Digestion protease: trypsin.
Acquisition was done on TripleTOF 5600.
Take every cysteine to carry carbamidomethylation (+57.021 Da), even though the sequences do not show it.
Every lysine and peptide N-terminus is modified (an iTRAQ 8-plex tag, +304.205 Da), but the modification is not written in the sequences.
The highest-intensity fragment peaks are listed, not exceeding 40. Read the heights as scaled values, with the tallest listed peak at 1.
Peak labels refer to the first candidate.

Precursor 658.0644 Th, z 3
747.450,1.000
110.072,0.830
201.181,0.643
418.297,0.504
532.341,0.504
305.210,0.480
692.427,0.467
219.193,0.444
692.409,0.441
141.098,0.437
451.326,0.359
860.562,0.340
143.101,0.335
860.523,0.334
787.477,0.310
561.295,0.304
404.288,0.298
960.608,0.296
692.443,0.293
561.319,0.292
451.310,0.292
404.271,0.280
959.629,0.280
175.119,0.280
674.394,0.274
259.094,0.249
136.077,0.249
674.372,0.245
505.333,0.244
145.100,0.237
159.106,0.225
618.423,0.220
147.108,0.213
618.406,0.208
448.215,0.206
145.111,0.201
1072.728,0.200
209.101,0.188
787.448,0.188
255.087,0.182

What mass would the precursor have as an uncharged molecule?
Take the m/z, subtract 1.00728, multiply what remains by 3, and you get 1971.171 Da.

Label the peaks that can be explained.
451.326 y1 +K, 692.427 y4 +PSG, 418.297 b1 +L, 505.333 b2 +S, 618.406 b3 +I, 747.450 b4 +E, 860.523 b5 +I, 110.072 Imm-H

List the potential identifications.
1. LSIEIVIHAPSGK (90%)

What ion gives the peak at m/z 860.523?
The ion at m/z 860.523 is b5, corresponding to the first 5 residues (LSIEI), charge 1+.

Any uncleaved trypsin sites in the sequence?
No.